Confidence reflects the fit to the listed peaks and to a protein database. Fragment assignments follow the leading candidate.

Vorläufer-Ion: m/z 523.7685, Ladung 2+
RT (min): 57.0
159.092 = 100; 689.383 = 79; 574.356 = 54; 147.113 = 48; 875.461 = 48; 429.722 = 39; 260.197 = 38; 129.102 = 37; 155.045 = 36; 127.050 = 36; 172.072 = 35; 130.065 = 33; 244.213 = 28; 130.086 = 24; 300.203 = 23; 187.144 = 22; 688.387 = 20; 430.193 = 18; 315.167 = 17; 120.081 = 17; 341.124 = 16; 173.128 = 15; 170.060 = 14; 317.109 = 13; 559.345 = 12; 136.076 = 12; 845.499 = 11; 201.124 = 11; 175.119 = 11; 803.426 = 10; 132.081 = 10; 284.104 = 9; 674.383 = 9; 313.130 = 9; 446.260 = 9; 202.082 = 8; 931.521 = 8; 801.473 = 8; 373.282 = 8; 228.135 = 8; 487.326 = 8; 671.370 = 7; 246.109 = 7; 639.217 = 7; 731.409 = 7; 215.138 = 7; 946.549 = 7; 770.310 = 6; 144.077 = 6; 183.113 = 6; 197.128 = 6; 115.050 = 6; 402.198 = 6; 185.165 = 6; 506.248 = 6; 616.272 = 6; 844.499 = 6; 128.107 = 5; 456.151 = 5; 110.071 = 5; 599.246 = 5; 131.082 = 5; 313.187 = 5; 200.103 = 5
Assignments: 159.092 [immonium W], 689.383 [y6], 574.356 [y5], 147.113 [y1], 875.461 [y7], 429.722 [y7-NH3 2+], 260.197 [y2], 129.102 [y1-H2O], 155.045 [b2-NH3], 172.072 [b2], 130.086 [y1-NH3], 430.193 [internal DSNL], 315.167 [internal SNL], 341.124 [b3-NH3], 317.109 [internal DSN], 202.082 [internal SN], 373.282 [y3], 228.135 [internal NL], 487.326 [y4], 671.370 [y6-H2O], 770.310 [b7-NH3], 144.077 [a2], 456.151 [b4-NH3]
Match: GNWDSNLLK (0.99)
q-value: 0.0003
Organism: Entamoeba histolytica
Precursor neutral mass: 1045.522 Da

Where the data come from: organism=Entamoeba histolytica HM-1:IMSS. Experimental condition: strain: HM-1:IMSS; material: trophozoites; genotype: HA-EhRacM overexpression; treatment: DSP crosslinking; medium: BIS medium; extract: anti-HA co-immunoprecipitation eluate. Peptides were generated by digestion with trypsin. Tandem mass spectra were obtained on Orbitrap Fusion Lumos.